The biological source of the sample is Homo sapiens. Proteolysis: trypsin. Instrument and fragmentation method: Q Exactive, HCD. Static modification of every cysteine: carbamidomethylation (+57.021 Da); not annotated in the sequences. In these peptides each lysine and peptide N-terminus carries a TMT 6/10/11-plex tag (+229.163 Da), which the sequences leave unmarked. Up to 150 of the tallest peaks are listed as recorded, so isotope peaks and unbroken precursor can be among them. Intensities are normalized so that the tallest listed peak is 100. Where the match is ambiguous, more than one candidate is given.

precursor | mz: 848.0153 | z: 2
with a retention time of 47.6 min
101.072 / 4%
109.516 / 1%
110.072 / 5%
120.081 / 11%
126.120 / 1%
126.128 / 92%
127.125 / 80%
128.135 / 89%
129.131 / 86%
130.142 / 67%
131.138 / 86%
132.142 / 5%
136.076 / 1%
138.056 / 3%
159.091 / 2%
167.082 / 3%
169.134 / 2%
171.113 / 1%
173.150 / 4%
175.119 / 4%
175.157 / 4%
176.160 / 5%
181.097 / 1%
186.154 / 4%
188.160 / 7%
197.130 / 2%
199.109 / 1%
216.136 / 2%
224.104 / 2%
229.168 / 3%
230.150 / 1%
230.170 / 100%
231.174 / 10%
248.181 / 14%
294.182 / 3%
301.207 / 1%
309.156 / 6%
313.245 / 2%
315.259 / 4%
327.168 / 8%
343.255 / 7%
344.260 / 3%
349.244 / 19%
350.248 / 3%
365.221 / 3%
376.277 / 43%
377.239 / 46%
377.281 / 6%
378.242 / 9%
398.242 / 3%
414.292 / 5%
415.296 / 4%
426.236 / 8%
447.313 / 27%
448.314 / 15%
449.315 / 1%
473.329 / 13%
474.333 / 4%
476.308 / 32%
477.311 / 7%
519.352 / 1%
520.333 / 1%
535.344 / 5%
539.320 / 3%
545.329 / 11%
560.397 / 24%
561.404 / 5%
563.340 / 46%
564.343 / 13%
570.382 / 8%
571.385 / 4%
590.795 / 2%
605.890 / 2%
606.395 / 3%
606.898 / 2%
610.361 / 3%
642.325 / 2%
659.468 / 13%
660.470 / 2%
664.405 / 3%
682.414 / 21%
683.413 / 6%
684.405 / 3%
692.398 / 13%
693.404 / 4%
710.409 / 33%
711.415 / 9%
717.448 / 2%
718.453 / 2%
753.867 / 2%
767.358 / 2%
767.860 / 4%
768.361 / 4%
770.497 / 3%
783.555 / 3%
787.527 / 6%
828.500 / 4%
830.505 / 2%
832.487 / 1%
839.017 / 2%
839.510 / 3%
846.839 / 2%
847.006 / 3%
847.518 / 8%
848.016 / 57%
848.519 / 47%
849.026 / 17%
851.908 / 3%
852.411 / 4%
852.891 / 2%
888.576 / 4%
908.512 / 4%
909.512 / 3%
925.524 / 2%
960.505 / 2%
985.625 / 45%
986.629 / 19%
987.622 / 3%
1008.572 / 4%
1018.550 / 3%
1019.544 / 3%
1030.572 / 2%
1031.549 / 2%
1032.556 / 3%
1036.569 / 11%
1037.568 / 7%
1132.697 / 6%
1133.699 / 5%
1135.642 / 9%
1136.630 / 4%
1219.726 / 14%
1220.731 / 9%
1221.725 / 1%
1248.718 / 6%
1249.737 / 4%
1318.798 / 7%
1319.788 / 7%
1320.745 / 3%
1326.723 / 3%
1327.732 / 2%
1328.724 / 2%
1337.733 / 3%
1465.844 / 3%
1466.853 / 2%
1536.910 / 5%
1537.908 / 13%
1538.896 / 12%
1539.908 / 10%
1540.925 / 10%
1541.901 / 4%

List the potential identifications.
1. FVSFPTQVLAK [0.99]

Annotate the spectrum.
101.072  imm Q
120.081  imm F
126.120  reporter
126.128  reporter
127.125  reporter
128.135  reporter
129.131  reporter
130.142  reporter
131.138  reporter
132.142  reporter isotope
171.113  internal PT-CO
181.097  internal PT-H2O
199.109  internal PT
230.170  tag ion
231.174  tag ion isotope
309.156  internal PTQ-H2O
327.168  internal PTQ
349.244  a1+
350.248  a1+ isotope
376.277  y1+
377.239  b1+
377.281  y1+ isotope
378.242  b1+ isotope
426.236  internal PTQV
447.313  y2+
448.314  y2+ isotope
449.315  y2+ 2nd isotope
476.308  b2+
477.311  b2+ isotope
535.344  a3+
539.320  internal PTQVL
545.329  b3-H2O+
560.397  y3+
561.404  y3+ isotope
563.340  b3+
564.343  b3+ isotope
610.361  y9++
659.468  y4+
660.470  y4+ isotope
682.414  a4+
683.413  a4+ isotope
692.398  b4-H2O+
693.404  b4-H2O+ isotope
710.409  b4+
711.415  b4+ isotope
770.497  y5-NH3+
787.527  y5+
839.017  p-H2O++
839.510  p-NH3++
848.016  p++
848.519  p++ isotope
849.026  p++ 2nd isotope
888.576  y6+
908.512  b6+
909.512  b6+ isotope
985.625  y7+
986.629  y7+ isotope
1008.572  a7+
1018.550  b7-H2O+
1036.569  b7+
1037.568  b7+ isotope
1132.697  y8+
1133.699  y8+ isotope
1135.642  b8+
1219.726  y9+
1220.731  a9+
1221.725  a9+ isotope
1248.718  b9+
1318.798  y10+

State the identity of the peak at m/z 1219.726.
The identity of the m/z 1219.726 peak is y9+: the last 9 residues (SFPTQVLAK), charge 1+.

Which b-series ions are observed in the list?
b1, b2, b3, b4, b6, b7, b8 and b9.

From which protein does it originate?
Adenosine 3'-phospho 5'-phosphosulfate transporter 1 (SLC35B2, Q8TB61), residues 206 to 216.